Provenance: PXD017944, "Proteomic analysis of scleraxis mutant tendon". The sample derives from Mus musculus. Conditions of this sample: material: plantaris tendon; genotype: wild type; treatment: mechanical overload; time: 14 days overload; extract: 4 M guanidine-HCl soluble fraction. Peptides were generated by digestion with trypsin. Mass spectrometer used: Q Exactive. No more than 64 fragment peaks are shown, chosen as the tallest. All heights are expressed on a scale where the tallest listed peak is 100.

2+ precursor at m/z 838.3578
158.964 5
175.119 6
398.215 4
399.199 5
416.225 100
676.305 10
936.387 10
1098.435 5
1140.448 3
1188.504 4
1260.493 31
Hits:
1) STRAC[Carbamidomethyl]TFENEDSMK 0.60
2) something else 0.40
Matched peaks: y10 at 1260.49 | b4 at 416.23 | b4-H2O at 398.22 | b4-NH3 at 399.20 | b8-NH3 at 936.39